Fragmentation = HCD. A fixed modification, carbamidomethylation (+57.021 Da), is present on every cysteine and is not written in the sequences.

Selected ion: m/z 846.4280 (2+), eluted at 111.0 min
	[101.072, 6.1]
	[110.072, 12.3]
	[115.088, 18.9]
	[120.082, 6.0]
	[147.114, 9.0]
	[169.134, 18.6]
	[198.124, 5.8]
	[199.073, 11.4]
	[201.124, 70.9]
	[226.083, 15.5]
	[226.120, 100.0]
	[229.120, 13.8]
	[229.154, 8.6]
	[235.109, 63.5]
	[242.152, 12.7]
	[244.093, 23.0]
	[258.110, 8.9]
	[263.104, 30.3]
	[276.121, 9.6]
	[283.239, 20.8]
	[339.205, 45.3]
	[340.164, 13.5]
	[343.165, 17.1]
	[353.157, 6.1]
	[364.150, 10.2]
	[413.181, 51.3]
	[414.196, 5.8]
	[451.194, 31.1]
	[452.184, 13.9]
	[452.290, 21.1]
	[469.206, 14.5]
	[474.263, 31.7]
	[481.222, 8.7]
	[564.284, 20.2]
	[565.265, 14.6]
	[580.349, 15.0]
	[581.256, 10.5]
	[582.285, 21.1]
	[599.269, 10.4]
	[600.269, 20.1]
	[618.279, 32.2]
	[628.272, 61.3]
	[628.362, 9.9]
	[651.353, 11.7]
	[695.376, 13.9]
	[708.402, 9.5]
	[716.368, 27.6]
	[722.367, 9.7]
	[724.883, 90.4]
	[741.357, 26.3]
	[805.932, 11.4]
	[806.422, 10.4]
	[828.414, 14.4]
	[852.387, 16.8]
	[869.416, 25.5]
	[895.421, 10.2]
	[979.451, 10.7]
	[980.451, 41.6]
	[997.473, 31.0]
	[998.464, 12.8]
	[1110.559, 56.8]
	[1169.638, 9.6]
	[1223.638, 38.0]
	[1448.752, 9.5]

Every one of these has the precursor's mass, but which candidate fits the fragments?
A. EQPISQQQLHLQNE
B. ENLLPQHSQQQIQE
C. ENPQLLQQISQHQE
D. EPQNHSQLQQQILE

Option C. Matched b and y ions per candidate: 1 for A, 6 for B, 14 for C and 2 for D.

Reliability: 99%
What each peak is: imm(Q) (101.072), imm(H) (110.072), int PQ-CO (198.124), int IS (201.124), b2-H2O (226.083), int PQ (226.120), int QL (242.152), b2 (244.093), y2-H2O (258.110), y2 (276.121), int PQL (339.205), int NPQ (340.164), int SQH (353.157), y3 (413.181), b4-H2O (451.194), b4-NH3 (452.184), int PQLL (452.290), b4 (469.206), int SQHQ (481.222), b5-H2O (564.284), b5-NH3 (565.265), int PQLLQ (580.349), b5 (582.285), y5 (628.272), b6 (695.376), y12-NH3++ (716.368), y12++ (724.883), y6 (741.357), y7-NH3 (852.387), y7 (869.416), y8-NH3 (980.451), y8 (997.473), y9 (1110.559), y10 (1223.638), y12 (1448.752)